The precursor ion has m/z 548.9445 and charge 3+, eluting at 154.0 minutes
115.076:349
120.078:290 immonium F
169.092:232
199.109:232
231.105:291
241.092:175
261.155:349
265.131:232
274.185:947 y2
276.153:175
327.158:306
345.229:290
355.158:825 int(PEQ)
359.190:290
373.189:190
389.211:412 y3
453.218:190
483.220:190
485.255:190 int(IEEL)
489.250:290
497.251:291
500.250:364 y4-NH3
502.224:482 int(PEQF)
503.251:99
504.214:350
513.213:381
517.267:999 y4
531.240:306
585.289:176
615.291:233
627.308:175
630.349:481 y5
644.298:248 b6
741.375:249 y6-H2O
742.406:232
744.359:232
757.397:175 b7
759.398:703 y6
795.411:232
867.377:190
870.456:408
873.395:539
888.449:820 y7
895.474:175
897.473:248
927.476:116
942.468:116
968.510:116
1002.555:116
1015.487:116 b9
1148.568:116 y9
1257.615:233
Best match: AAPEQFIEELQDVR (99%)
Modified residues: none | Calculated mass: 1643.8155 Da | Error: -2.3 ppm | Precursor neutral mass: 1643.812 Da | Order not shown by the fragments: A1-Q5, V13-R14

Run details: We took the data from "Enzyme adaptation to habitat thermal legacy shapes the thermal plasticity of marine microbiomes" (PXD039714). Native proteomes of marine sediment microbial communities from sites along a latitudinal temperature gradient were analysed by shotgun proteomics. The study asks whether enzyme thermal adaptation to habitat temperature (mean annual temperature and variability) explains microbiome thermal plasticity. Sediment microbial proteins extracted, stacking SDS-PAGE gel, in-gel trypsin digestion, C18 StageTip desalting, nanoLC C18 (75 µm x 15 cm) on TripleTOF 5600, searched against site metagenomes. Sample details: organism: marine sediment microbial community; material: marine sediment proteome. Proteins were proteolysed with trypsin. Source instrument: TripleTOF 5600.